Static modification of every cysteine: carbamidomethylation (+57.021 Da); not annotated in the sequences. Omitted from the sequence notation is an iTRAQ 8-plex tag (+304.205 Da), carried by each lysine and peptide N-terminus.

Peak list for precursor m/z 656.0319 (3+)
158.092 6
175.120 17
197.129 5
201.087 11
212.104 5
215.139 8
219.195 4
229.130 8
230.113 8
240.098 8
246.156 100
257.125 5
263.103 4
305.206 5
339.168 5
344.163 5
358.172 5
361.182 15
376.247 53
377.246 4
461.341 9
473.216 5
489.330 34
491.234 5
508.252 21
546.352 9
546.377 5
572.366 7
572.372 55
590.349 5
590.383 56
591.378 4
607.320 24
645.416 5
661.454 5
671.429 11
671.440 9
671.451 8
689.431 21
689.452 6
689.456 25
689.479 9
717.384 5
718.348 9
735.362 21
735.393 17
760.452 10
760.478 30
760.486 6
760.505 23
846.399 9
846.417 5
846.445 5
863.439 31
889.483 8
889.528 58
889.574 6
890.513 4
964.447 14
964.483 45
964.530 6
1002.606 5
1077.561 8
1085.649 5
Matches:
  ALTVAELTQQVFDAR, near certain
Elemental formula: C80[13C]7H144N23[15N]O27
Monoisotopic mass: 1965.0838 Da
Matched intensity: 70%
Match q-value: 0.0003
Species: Felis catus
Precursor neutral mass: 1965.074 Da
Peak annotations:
158.092 y1-NH3
175.120 y1
197.129 int LT-H2O
201.087 int AE
212.104 int TQ-H2O
215.139 int LT
229.130 y2-NH3
230.113 int TQ
246.156 y2
257.125 int QQ
263.103 int FD
344.163 y3-NH3
358.172 int TQQ
361.182 y3
376.247 b1
461.341 a2
489.330 b2
491.234 y4-NH3
508.252 y4
572.372 b3-H2O
590.383 b3
607.320 y5
661.454 a4
671.440 b4-H2O
689.452 b4
718.348 y6-NH3
735.393 y6
760.486 b5
846.417 y7-NH3
863.439 y7
889.528 b6
964.483 y8
1002.606 b7
1077.561 y9
1085.649 b8-H2O

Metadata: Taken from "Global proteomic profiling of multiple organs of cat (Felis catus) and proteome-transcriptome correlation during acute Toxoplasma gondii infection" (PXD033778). The sample originates from Felis catus. Digestion: trypsin. Source instrument: TripleTOF 5600.